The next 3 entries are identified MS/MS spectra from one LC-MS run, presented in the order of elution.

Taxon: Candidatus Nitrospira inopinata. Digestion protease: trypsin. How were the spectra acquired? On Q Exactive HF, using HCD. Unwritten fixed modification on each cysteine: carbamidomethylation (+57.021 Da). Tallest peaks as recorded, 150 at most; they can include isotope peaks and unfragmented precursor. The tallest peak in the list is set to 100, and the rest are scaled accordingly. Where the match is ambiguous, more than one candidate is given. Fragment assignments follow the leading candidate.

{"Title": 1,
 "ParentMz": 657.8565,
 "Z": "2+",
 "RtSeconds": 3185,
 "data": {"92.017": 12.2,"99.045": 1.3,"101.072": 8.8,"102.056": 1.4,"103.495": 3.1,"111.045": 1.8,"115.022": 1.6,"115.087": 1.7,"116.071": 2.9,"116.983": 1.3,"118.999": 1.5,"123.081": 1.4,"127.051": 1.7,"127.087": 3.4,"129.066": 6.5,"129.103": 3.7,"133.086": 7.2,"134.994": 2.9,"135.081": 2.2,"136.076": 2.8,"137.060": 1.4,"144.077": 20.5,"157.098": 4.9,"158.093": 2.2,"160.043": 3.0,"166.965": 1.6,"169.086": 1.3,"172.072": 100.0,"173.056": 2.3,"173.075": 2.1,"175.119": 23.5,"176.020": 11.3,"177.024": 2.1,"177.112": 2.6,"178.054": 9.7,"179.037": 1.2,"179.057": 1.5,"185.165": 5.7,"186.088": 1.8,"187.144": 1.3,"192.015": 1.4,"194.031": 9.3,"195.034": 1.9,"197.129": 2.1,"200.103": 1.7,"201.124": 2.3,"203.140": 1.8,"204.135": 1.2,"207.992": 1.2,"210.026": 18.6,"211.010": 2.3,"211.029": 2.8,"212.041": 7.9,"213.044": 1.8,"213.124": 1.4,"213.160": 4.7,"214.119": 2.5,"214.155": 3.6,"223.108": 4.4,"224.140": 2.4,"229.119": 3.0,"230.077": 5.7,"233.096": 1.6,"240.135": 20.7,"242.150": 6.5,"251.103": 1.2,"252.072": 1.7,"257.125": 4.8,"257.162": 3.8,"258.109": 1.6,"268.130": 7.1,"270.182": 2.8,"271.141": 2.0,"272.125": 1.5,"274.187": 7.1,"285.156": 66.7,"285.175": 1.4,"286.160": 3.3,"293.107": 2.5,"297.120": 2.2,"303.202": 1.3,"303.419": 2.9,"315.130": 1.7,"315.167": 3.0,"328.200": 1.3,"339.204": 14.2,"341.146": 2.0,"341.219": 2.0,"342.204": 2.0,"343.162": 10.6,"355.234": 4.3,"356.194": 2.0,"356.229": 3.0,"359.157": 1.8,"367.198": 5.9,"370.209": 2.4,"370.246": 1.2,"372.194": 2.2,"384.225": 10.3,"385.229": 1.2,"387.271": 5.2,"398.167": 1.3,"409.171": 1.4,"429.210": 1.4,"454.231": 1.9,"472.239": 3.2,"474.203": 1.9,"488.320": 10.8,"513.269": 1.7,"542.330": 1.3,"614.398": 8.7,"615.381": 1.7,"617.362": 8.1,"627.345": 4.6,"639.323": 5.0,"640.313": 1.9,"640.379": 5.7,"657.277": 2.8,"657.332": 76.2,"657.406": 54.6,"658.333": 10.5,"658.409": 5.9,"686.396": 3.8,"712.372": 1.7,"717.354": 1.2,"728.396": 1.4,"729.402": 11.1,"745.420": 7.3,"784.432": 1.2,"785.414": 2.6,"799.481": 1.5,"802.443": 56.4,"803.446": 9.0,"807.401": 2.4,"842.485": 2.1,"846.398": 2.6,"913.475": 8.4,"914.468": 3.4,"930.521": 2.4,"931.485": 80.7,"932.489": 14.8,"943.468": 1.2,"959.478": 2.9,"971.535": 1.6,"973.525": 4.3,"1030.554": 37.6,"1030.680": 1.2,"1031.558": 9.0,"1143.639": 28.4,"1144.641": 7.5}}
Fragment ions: {"172.072": "b1", "931.485": "y8", "285.156": "b2", "802.443": "y7", "1030.554": "y9", "1143.639": "y10", "175.119": "y1", "144.077": "a1", "932.489": "y8 iso1", "488.320": "y4", "384.225": "b3", "803.446": "y7 iso1", "1031.558": "y9 iso1", "101.072": "Imm-Q", "913.475": "y8-H2O", "617.362": "y5", "1144.641": "y10 iso1", "745.420": "y6", "274.187": "y2", "268.130": "b2-NH3", "367.198": "b3-NH3", "185.165": "int. LV-CO", "387.271": "y3", "213.160": "int. LV", "257.162": "a2", "286.160": "b2 iso1", "472.239": "int. QETL", "229.119": "int. VE", "356.229": "a3", "785.414": "y7-NH3", "201.124": "int. VE-CO", "158.093": "y1-NH3", "297.120": "int. EGQ-H2O", "173.075": "b1 iso1", "342.204": "int. LVE", "341.146": "int. QET-H2O", "186.088": "int. GQ", "359.157": "int. QET", "315.130": "int. EGQ", "513.269": "b4", "258.109": "int. QE", "728.396": "y6-NH3", "102.056": "Imm-E", "385.229": "b3 iso1", "784.432": "y7-H2O", "370.246": "y3-NH3"}
Best match: [+43.0058]-QLVEGQETLVR
ID confidence: high
Modified residues: carbamylation on the N-terminus; Backbone bonds with an ion: 10 of 10

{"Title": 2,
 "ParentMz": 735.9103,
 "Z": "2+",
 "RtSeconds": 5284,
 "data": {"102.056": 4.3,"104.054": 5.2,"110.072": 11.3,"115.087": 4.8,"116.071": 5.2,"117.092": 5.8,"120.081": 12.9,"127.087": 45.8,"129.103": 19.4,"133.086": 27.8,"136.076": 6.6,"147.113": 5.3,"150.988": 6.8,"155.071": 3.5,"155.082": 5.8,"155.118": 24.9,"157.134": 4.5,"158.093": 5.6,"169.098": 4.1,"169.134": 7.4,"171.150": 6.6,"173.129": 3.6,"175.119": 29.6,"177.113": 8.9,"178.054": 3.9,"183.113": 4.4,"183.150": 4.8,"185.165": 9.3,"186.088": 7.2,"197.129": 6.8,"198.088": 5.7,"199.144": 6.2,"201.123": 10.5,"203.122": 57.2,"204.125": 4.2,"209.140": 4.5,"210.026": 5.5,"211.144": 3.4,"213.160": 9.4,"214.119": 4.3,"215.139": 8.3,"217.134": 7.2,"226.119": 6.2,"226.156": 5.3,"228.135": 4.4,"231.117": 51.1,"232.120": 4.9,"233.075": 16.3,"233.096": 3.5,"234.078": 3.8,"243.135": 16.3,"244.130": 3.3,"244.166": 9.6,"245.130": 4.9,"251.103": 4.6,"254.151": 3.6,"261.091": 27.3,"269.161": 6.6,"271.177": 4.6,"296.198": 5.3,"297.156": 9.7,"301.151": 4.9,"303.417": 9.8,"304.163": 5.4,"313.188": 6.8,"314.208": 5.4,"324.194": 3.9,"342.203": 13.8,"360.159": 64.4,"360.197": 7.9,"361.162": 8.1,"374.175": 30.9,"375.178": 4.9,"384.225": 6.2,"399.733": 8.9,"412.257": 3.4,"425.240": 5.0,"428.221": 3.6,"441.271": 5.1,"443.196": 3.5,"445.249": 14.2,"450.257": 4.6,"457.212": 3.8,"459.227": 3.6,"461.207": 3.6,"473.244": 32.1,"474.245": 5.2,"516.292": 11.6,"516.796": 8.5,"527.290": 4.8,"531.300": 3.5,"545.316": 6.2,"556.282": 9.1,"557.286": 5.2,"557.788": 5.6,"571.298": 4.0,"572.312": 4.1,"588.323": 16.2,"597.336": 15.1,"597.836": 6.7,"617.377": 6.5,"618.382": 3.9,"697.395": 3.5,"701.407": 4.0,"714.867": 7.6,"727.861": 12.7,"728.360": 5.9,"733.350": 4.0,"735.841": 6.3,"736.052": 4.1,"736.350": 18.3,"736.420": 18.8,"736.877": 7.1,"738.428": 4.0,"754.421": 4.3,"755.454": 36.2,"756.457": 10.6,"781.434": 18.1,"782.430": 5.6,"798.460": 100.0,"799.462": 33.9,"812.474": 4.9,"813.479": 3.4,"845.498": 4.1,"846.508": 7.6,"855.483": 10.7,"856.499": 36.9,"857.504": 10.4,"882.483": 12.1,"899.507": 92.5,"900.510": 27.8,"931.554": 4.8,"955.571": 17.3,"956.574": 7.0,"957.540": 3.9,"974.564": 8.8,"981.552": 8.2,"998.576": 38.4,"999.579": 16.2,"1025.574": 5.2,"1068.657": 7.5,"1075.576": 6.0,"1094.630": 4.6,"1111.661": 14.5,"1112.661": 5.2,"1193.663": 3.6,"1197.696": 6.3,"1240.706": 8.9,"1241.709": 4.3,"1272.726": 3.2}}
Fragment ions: {"798.460": "y7", "899.507": "y8", "360.159": "b3", "203.122": "a2", "231.117": "b2", "998.576": "y9", "799.462": "y7 iso1", "473.244": "b4", "374.175": "int. MEL", "175.119": "y1", "900.510": "y8 iso1", "261.091": "int. ME", "781.434": "y7-NH3", "243.135": "int. EL", "999.579": "y9 iso1", "588.323": "y5", "1111.661": "y10", "445.249": "a4", "342.203": "int. ELV", "882.483": "y8-NH3", "201.123": "int. VT", "213.160": "int. LV", "185.165": "int. LV-CO", "399.733": "y7 2+", "1240.706": "y11", "215.139": "int. EL-CO", "981.552": "y9-NH3", "361.162": "b3 iso1", "360.197": "y3", "186.088": "int. GQ", "158.093": "y1-NH3", "314.208": "int. LVT", "296.198": "int. LVT-H2O", "104.054": "Imm-M", "474.245": "b4 iso1", "1112.661": "y10 iso1", "232.120": "b2 iso1", "375.178": "int. MEL iso1", "183.150": "int. PI-CO", "450.257": "y8 2+", "1094.630": "y10-NH3", "183.113": "int. VT-H2O", "1241.709": "y11 iso1", "102.056": "Imm-E", "204.125": "a2 iso1", "572.312": "b5", "701.407": "y6", "571.298": "y5-NH3", "324.194": "int. ELV-H2O", "173.129": "int. VT-CO", "531.300": "y4", "233.096": "int. ME-CO", "211.144": "int. PI"}
Best match: VMELVTPIGK[+43.0058]GQR
ID confidence: high
Modified residues: carbamylation on K10; Backbone bonds with an ion: 10 of 12

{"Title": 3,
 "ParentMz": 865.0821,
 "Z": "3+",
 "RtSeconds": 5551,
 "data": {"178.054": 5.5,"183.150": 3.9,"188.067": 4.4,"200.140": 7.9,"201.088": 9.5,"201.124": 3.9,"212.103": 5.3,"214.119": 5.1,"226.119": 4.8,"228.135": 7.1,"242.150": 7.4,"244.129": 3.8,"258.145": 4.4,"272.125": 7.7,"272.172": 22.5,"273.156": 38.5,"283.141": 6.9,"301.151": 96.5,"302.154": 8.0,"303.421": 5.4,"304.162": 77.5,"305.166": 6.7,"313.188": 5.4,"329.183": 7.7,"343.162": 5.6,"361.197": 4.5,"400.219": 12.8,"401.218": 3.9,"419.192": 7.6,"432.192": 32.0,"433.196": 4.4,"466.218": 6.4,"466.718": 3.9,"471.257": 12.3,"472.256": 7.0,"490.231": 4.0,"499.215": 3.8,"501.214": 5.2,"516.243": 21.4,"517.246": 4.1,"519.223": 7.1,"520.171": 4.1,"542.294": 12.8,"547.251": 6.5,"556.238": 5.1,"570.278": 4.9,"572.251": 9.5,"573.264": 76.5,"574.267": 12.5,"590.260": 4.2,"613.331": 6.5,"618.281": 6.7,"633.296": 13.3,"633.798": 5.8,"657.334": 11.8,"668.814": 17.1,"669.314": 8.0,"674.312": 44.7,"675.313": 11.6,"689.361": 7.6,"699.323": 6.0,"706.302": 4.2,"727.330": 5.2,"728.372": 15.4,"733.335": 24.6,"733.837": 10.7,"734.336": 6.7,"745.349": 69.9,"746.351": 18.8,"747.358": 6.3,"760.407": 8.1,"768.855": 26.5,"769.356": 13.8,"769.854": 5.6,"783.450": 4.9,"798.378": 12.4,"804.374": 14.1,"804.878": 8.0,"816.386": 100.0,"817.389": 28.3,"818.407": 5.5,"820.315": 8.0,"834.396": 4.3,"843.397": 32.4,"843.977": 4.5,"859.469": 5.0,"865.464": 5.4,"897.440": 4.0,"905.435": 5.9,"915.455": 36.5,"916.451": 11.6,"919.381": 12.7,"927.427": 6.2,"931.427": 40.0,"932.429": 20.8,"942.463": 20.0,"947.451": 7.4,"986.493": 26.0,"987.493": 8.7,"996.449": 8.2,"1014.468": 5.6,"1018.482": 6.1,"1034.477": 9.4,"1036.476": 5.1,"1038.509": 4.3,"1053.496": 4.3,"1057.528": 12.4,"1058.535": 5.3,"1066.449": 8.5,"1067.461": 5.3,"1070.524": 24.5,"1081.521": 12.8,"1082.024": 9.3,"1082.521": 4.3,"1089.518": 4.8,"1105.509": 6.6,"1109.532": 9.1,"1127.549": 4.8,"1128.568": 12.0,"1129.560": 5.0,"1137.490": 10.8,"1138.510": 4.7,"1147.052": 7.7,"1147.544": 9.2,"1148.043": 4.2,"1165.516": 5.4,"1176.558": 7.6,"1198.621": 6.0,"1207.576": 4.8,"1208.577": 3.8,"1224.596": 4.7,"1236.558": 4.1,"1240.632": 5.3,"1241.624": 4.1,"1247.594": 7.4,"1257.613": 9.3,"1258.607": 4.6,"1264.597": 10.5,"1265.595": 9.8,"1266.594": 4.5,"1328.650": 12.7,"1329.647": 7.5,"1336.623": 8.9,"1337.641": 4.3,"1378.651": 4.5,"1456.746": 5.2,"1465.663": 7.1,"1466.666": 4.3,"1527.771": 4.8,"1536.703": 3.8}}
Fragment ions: {"816.386": "y8", "301.151": "b3", "304.162": "y2", "573.264": "y5", "745.349": "y7", "674.312": "y6", "273.156": "a3", "915.455": "y9", "432.192": "b4", "817.389": "y8 iso1", "768.855": "b15 2+", "986.493": "y10", "733.335": "b14 2+", "516.243": "y4", "746.351": "y7 iso1", "668.814": "b13 2+", "804.374": "b16 2+", "769.356": "b15 2+ iso1", "633.296": "b12 2+", "1081.521": "y22 2+", "400.219": "int. AKAE", "1328.650": "y14", "919.381": "b9", "574.267": "y5 iso1", "798.378": "y8-H2O", "1057.528": "y11", "1128.568": "y12", "675.313": "y6 iso1", "916.451": "y9 iso1", "1137.490": "b11", "733.837": "b14 2+ iso1", "572.251": "b6-H2O", "201.088": "int. AE", "1257.613": "y13", "1082.024": "y22 2+ iso1", "1147.544": "y23 2+ iso1", "1336.623": "b13", "987.493": "y10 iso1", "1066.449": "b10", "804.878": "b16 2+ iso1", "669.314": "b13 2+ iso1", "820.315": "b8", "302.154": "int. GLM", "200.140": "int. AK", "1147.052": "y23 2+", "272.125": "int. AEA", "329.183": "int. KAE", "419.192": "y3", "1329.647": "y14 iso1", "242.150": "int. AAV", "1465.663": "b14", "519.223": "b5", "283.141": "b3-H2O", "734.336": "b14 2+ iso2", "305.166": "y2 iso1", "747.358": "y7 iso2", "633.798": "b12 2+ iso1", "343.162": "int. AEAA", "769.854": "b15 2+ iso2", "313.188": "int. AAAV", "1058.535": "y11 iso1", "1067.461": "b10 iso1", "1456.746": "y15", "501.214": "b5-H2O", "556.238": "y5-NH3", "214.119": "int. AAA", "1527.771": "y16", "226.119": "int. AAT-H2O", "1258.607": "y13 iso1", "433.196": "b4 iso1", "188.067": "b2", "1082.521": "y22 2+ iso2", "1466.666": "b14 iso1", "590.260": "b6", "1148.043": "y23 2+ iso2", "517.246": "y4 iso1", "897.440": "y9-H2O", "1536.703": "b15", "244.129": "int. AAT", "499.215": "y4-NH3"}
Best match: [+43.0058]-SGLMSADDVFAKAEAAAVAATGPDER
ID confidence: high
Modified residues: carbamylation on the N-terminus; Backbone bonds with an ion: 22 of 25